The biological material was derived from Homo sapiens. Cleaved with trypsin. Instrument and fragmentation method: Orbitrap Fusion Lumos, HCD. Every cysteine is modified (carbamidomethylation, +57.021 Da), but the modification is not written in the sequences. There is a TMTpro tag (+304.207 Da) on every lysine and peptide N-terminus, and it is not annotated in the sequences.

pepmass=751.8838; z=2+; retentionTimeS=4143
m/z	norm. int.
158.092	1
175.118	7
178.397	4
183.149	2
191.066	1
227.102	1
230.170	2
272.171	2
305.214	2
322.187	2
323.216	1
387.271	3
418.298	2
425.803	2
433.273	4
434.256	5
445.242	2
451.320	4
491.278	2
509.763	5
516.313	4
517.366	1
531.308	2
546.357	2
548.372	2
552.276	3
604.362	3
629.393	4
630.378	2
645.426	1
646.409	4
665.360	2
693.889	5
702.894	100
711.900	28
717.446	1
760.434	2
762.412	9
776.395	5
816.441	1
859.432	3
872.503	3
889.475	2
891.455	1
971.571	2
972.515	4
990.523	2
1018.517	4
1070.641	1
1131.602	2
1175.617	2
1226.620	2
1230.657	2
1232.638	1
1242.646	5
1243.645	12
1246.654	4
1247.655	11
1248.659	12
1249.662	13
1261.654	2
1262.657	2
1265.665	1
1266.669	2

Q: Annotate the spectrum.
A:
- 158.092: y1-NH3+
- 175.118: y1+
- 305.214: tag ion
- 387.271: y3+
- 433.273: b1+
- 516.313: y4+
- 546.357: b2+
- 629.393: b3-H3PO4+
- 702.894: prec-H3PO4++
- 760.434: b4-H3PO4+
- 776.395: y6+
- 859.432: y7-H3PO4+
- 889.475: b5-H3PO4+
- 972.515: y8-H3PO4+
- 1018.517: b6-H3PO4+
- 1131.602: b7-H3PO4+

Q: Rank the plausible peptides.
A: QIT[Phospho]MEELVR (prob. 0.99)

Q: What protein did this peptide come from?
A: Plectin (PLEC, Q15149), residues 4028 to 4036.

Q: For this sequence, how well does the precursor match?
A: Calculated m/z 751.8841 implies an error of -0.4 ppm.